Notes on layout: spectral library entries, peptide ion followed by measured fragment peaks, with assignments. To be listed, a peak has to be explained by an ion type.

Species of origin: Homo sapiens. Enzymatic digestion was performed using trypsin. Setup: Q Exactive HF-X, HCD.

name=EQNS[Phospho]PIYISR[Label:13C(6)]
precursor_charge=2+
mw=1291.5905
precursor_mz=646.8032
Ion m/z,intensity (%),Ion
240.097,85,b2-H2O
251.145,8,y2-NH3
258.109,11,b2
268.171,61,y2
354.141,8,b3-H2O
377.730,6,y6^2+
381.256,46,y3
412.242,16,y7-H3PO4^2+
544.320,100,y4
754.457,85,y6
823.479,30,y7-H3PO4
Confidence: very high

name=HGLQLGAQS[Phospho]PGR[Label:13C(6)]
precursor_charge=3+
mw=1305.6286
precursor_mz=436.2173
Ion m/z,intensity (%),Ion
218.619,36,b4^2+
238.161,20,y2
266.651,7,b5-NH3^2+
275.161,19,b5^2+
290.162,32,b3-H2O
303.670,13,b6^2+
306.634,13,y5-H2O^2+
308.172,52,b3
315.639,8,y5^2+
318.186,6,y3-NH3
335.214,100,y3
404.236,57,y4-H3PO4
418.218,7,b4-H2O
419.205,7,b4-NH3
502.210,15,y4
521.320,8,a5
549.315,17,b5
588.323,10,b6-H2O
589.309,13,b6-NH3
603.332,48,y6-H3PO4
606.337,66,b6
613.249,20,y5-NH3
660.352,89,b7-NH3
677.378,18,b7
701.314,12,y6
758.329,20,y7
773.440,10,y8-H3PO4
Confidence: very high

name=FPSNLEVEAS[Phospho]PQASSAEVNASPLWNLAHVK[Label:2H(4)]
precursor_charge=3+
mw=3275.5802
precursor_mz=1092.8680
Ion m/z,intensity (%),Ion
226.121,12,internal PQ
387.267,16,y3
541.336,12,y9^2+
559.292,18,b5
584.845,10,y10^2+
685.433,22,y6
688.330,19,b6
770.379,18,b7-NH3
787.407,33,b7
871.511,22,y7
916.451,21,b8
987.491,16,b9
1056.517,39,b10-H3PO4
1062.057,16,y20^2+
1081.648,100,y9
1168.680,53,y10
1239.735,37,y11
1281.623,10,b12-H3PO4
1336.728,12,y12-NH3
1352.678,19,b13-H3PO4
1353.760,80,y12
1439.667,13,b14-H3PO4
1452.819,23,y13
1581.879,20,y14
1739.951,13,y16
Confidence: high